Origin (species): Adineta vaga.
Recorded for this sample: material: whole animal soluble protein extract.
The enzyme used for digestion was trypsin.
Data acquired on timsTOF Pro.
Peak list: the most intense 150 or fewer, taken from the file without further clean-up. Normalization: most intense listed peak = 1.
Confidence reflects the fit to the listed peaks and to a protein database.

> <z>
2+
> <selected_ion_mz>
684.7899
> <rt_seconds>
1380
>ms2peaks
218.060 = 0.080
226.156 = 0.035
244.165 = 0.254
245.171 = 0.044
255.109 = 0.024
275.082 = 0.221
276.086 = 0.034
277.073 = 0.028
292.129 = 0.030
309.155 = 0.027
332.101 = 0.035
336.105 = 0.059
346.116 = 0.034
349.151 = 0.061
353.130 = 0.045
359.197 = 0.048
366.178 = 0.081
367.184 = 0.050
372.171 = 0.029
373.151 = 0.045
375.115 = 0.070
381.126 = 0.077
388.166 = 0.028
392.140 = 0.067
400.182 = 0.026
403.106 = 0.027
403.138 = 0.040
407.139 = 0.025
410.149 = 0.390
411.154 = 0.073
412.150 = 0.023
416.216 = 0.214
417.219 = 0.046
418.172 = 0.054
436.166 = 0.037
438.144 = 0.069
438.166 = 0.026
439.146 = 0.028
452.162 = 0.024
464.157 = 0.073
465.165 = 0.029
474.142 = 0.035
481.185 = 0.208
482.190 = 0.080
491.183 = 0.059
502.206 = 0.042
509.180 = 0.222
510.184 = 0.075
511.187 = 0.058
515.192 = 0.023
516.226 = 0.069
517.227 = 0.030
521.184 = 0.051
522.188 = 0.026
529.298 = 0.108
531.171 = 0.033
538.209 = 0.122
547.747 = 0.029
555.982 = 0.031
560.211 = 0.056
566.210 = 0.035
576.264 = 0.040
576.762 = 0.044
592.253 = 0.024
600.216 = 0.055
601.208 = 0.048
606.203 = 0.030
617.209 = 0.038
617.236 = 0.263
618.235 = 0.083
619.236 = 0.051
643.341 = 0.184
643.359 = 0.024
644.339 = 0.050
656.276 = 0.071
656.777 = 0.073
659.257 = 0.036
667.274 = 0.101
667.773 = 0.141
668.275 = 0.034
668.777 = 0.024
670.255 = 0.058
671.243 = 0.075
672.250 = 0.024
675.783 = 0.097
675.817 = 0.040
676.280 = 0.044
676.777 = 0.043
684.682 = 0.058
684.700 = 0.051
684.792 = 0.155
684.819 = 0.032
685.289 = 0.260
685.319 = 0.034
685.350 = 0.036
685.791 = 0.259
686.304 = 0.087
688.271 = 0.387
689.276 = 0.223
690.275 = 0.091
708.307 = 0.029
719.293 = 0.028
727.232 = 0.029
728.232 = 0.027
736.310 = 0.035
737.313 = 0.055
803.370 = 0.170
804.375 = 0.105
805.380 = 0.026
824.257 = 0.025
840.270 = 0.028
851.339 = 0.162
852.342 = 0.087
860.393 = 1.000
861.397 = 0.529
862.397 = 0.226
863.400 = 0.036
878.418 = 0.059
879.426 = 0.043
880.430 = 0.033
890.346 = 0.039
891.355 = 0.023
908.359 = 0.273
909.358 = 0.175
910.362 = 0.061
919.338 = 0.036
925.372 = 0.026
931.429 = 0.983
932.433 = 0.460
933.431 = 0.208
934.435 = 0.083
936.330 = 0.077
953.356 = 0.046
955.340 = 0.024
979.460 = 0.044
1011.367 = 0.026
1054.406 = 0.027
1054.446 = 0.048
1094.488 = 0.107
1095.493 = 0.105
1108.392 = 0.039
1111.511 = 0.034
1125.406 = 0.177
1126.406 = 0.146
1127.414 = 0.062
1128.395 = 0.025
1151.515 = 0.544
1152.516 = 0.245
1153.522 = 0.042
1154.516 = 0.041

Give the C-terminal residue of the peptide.
K (lysine).

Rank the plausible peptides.
* GC(cam)GYAAC(cam)NVGDPK, very strong

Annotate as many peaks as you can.
218.060 b2, 226.156 y2-H2O, 244.165 y2, 245.171 y2 M+1, 275.082 b3, 276.086 b3 M+1, 292.129 internal-GYA, 346.116 internal-AC(cam)N, 359.197 y3, 410.149 a4, 411.154 a4 M+1, 416.216 y4, 417.219 y4 M+1, 438.144 b4, 439.146 b4 M+1, 452.162 internal-C(cam)GYA, 481.185 a5, 482.190 a5 M+1, 509.180 b5, 510.184 b5 M+1, 547.747 y10++, 576.264 y11++, 576.762 y11++ M+1, 656.276 y12++, 656.777 y12++ M+1, 675.783 precursor-H2O++, 676.280 precursor-H2O++ M+1, 676.777 precursor-H2O++ M+2, 860.393 y8, 861.397 y8 M+1, 862.397 y8 M+2, 863.400 y8 M+3, 931.429 y9, 932.433 y9 M+1, 933.431 y9 M+2, 934.435 y9 M+3, 936.330 b9-NH3, 953.356 b9, 1094.488 y10, 1095.493 y10 M+1, 1108.392 b11-NH3, 1125.406 b11, 1126.406 b11 M+1, 1127.414 b11 M+2, 1151.515 y11, 1152.516 y11 M+1, 1153.522 y11 M+2, 1154.516 y11 M+3

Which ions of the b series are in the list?
b2, b3, b4, b5, b9 and b11.

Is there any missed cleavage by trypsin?
Zero missed sites.